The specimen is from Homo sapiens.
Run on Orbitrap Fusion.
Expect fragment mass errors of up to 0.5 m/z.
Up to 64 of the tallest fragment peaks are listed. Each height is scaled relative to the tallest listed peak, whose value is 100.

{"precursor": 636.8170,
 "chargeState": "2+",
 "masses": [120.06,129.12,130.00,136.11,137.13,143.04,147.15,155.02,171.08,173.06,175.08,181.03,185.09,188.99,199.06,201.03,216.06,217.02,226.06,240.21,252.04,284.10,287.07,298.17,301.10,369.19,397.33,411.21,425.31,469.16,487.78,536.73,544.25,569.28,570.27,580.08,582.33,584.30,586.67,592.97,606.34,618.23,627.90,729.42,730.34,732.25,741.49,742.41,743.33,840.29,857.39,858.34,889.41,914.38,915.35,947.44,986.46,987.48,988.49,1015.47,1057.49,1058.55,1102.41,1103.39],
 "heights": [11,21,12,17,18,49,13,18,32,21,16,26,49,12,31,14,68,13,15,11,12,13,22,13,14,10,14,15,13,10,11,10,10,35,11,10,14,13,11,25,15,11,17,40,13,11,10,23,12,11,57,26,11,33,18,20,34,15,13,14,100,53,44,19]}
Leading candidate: SQAEQC[+57.0215]GTLIR[+10.0083]
Match confidence: 99%
Mods: carbamidomethylation on C6 and a heavy SILAC label on R11
Elemental formula: C44[13C]6H87N13[15N]4O19S
Monoisotopic mass: 1271.6168 Da
Bond coverage: 8 of 10
Residues whose order the peaks leave open: S1-Q2, G7-T8
Peak identities:
185.09 y1
199.06 b2-NH3
216.06 b2
287.07 b3
298.17 y2
411.21 y3
544.25 b5
569.28 y5
570.27 y5+i
627.90 prec-H2O^2
729.42 y6
730.34 y6+i
857.39 y7
858.34 y7+i
986.46 y8
987.48 y8+i
1057.49 y9
1058.55 y9+i